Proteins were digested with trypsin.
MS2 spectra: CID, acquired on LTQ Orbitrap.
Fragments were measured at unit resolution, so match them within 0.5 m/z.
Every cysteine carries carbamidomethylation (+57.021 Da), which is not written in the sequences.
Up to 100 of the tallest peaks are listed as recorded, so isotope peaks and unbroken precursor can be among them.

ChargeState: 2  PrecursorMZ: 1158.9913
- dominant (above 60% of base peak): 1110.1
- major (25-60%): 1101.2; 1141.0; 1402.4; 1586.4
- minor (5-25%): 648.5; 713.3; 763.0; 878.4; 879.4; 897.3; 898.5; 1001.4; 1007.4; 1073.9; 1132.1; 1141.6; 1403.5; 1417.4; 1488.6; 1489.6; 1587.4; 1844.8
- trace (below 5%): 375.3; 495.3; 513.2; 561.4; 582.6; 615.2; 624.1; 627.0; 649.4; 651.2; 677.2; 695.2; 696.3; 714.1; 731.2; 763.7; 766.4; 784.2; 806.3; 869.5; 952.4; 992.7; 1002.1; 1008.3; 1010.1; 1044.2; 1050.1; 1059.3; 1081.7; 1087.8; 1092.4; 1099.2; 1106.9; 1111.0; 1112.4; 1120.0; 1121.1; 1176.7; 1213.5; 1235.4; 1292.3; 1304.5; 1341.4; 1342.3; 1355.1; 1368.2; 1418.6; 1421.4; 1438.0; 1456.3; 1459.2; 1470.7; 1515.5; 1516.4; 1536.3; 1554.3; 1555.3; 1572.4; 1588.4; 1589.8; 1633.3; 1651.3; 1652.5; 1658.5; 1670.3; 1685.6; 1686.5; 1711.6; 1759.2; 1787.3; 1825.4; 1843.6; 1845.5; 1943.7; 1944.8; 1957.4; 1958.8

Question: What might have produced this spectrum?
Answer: AEDGTGTVAIS(ph)DIEDDSGELSR
Probability correct: 0.99

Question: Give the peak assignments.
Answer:
m/z 513.2: b6-H2O
m/z 561.4: y5
m/z 648.5: y6
m/z 649.4: y6 isotope
m/z 713.3: b8-H2O
m/z 714.1: b8-H2O isotope
m/z 731.2: b8
m/z 784.2: b9-H2O
m/z 878.4: y8
m/z 897.3: b10-H2O
m/z 952.4: y19-H3PO4^2
m/z 1001.4: y19^2
m/z 1007.4: y9
m/z 1008.3: y9 isotope
m/z 1010.1: y20-H3PO4^2
m/z 1110.1: parent-H3PO4^2
m/z 1292.3: b13-H2O
m/z 1304.5: y12-H3PO4
m/z 1341.4: b14-H3PO4
m/z 1342.3: b14-H3PO4 isotope
m/z 1402.4: y12
m/z 1403.5: y12 isotope
m/z 1417.4: y13-H3PO4
m/z 1418.6: y13-H3PO4 isotope
m/z 1488.6: y14-H3PO4
m/z 1489.6: y14-H3PO4 isotope
m/z 1586.4: y14
m/z 1587.4: y14 isotope
m/z 1685.6: y15
m/z 1686.5: y15 isotope
m/z 1843.6: y17
m/z 1844.8: b19-H3PO4

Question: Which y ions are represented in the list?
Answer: y5, y6, y8, y9, y12, y14, y15, y17 and y19.

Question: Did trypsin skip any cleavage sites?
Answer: There are none.

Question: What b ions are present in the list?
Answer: b8.

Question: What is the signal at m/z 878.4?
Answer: The signal at m/z 878.4 corresponds to y8, namely the last 8 residues (DDSGELSR), charge 1+.